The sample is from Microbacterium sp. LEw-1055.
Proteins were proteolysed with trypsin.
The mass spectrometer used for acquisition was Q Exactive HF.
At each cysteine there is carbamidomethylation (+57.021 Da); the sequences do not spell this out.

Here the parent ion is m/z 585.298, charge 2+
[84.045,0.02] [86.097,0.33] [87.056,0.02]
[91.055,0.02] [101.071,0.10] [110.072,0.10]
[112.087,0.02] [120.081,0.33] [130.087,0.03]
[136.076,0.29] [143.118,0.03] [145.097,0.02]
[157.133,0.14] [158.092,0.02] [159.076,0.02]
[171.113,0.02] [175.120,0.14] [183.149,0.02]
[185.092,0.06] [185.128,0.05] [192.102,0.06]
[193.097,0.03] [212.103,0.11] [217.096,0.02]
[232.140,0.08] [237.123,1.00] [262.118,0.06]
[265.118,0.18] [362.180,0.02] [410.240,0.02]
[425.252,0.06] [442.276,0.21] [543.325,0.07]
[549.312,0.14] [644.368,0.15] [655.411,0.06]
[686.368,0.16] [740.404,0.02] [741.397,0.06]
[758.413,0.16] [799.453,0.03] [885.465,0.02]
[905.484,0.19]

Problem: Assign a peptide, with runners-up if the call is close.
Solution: TYFNTTPLGR, good

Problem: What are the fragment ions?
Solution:
- y(1), 175.120
- y(2), 232.140
- y(4), 442.276
- y(5), 543.325
- y(6), 644.368
- y(7), 758.413
- y(8), 905.484
- b(2), 265.118
- y(1)-NH3, 158.092
- y(4)-NH3, 425.252
- y(7)-H2O, 740.404
- y(7)-NH3, 741.397
- a(2), 237.123
- LG-CO internal, 143.118
- LG internal, 171.113
- FN internal, 262.118
- immonium L/I, 86.097
- immonium N, 87.056
- immonium R-NH3, 112.087
- immonium F, 120.081
- immonium Y, 136.076

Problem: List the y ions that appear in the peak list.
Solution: y1, y2, y4, y5, y6, y7 and y8.

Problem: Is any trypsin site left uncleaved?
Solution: None were missed.

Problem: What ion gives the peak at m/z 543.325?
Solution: m/z: 543.325 | Ion: y(5) | Description: the last 5 residues (TPLGR), charge 1+

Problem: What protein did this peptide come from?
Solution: Argininosuccinate synthase (argG, A0A147F572, Microbacterium testaceum), residues 98 to 107 (not unique: other genes encoding it, 1).